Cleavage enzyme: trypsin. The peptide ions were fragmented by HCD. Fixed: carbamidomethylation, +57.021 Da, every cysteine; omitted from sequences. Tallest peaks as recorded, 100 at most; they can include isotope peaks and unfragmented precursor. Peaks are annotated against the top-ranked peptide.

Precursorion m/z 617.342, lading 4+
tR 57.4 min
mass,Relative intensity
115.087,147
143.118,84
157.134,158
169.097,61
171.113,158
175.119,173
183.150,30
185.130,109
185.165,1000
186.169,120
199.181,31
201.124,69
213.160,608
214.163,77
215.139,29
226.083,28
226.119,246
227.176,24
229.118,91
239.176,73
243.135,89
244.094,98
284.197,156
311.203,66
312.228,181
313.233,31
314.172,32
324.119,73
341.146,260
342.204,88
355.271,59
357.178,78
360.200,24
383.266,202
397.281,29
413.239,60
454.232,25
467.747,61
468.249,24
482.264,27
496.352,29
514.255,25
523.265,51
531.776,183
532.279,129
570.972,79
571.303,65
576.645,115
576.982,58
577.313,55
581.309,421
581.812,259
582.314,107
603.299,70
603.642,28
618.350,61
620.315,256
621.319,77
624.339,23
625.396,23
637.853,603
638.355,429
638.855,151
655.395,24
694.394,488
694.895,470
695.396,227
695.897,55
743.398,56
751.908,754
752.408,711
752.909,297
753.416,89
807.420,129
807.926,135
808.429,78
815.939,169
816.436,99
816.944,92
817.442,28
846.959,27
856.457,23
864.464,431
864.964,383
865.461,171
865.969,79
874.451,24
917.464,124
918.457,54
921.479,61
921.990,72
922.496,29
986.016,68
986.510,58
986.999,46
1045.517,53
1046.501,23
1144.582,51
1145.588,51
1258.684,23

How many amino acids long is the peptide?
Its length is 22 residues.

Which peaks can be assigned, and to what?
175.119 [y1 +R], 360.200 [y3 +GQ], 523.265 [y4 +Y], 620.315 [y5 +P], 467.747 [y8(2+) +SAR], 531.776 [y9(2+) +Q], 581.309 [y10(2+) +V], 637.853 [y11(2+) +I], 694.394 [y12(2+) +I], 751.908 [y13(2+) +D], 815.939 [y14(2+) +Q], 864.464 [y15(2+) +P], 576.645 [y15(3+)], 921.479 [y16(2+) +N], 986.016 [y17(2+) +E], 213.160 [b2 +VI], 312.228 [b3 +V], 383.266 [b4 +A], 496.352 [b5 +I], 625.396 [b6 +E], 917.464 [y8-NH3], 1045.517 [y9-NH3], 1144.582 [y10-NH3], 743.398 [y13-NH3(2+)], 807.420 [y14-NH3(2+)], 185.165 [a2], 355.271 [a4], 143.118 [int(VA-CO)], 157.134 [int(AI-CO)], 171.113 [int(VA)], 185.130 [int(AI)], 199.181 [int(II-CO)], 201.124 [int(DI-CO)], 215.139 [int(IE-CO)], 226.083 [int(EN-H2O)], 226.119 [int(PQ)], 227.176 [int(II)], 229.118 [int(DI)], 243.135 [int(IE)], 244.094 [int(EN)], 284.197 [int(IVA)], 314.172 [int(AIE)], 341.146 [int(ENP)], 342.204 [int(DII)], 357.178 [int(IEN)], 397.281 [int(IVAI)], 413.239 [int(VAIE)], 454.232 [int(IENP)], 186.169 [a2 M+1], 214.163 [b2 M+1], 313.233 [b3 M+1], 468.249 [y8(2+) M+1], 532.279 [y9(2+) M+1], 576.982 [y15(3+) M+1], 577.313 [y15(3+) M+2], 581.812 [y10(2+) M+1], 582.314 [y10(2+) M+2], 621.319 [y5 M+1], 638.355 [y11(2+) M+1], 638.855 [y11(2+) M+2], 694.895 [y12(2+) M+1], 695.396 [y12(2+) M+2], 695.897 [y12(2+) M+3], 752.408 [y13(2+) M+1], 752.909 [y13(2+) M+2], 753.416 [y13(2+) M+3], 807.926 [y14-NH3(2+) M+1], 808.429 [y14-NH3(2+) M+2], 816.436 [y14(2+) M+1], 816.944 [y14(2+) M+2], 817.442 [y14(2+) M+3], 864.964 [y15(2+) M+1], 865.461 [y15(2+) M+2], 865.969 [y15(2+) M+3], 986.510 [y17(2+) M+1], 1145.588 [y10-NH3 M+1]

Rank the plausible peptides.
VIVAIENPQDIIVQSARPYGQR
Match confidence: 99%